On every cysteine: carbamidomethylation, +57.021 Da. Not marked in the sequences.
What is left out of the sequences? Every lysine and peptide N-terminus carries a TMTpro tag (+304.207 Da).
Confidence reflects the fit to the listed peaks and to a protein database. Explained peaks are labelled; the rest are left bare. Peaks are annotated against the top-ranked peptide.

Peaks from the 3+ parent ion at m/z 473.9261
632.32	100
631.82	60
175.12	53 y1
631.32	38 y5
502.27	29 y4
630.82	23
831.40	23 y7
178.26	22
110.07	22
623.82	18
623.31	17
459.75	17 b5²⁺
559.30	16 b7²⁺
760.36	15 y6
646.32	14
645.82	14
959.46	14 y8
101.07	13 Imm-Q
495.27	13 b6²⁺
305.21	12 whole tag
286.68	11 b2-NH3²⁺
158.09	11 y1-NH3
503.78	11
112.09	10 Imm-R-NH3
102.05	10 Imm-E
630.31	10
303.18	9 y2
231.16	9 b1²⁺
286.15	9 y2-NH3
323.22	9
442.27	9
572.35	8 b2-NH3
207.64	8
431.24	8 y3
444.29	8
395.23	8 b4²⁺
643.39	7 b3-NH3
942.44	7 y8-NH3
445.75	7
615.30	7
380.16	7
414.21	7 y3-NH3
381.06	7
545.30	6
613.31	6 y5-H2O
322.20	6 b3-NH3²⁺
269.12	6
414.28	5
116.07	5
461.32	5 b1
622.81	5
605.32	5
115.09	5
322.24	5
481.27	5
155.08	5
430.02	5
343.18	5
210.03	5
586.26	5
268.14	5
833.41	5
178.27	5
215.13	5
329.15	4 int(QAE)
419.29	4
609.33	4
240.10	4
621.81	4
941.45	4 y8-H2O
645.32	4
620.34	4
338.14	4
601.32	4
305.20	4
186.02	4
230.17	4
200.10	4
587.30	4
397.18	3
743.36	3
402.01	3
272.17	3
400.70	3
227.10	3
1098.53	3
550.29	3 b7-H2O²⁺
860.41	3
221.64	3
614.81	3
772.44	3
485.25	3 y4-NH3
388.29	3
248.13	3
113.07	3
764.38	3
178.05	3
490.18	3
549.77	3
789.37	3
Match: RQAEEAQQR [99%]
Monoisotopic mass: 1418.7551 Da
Share of listed intensity explained: 40%
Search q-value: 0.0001
Source protein: Laminin subunit beta-2 (Lamb2, Q61292)
Organism: Mus musculus

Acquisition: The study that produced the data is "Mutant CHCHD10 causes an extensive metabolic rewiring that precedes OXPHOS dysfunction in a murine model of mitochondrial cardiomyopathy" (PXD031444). Species: Mus musculus. Sample details: material: heart. Peptides were produced with trypsin as the protease. Note that the data were acquired on Orbitrap Fusion Lumos with HCD fragmentation.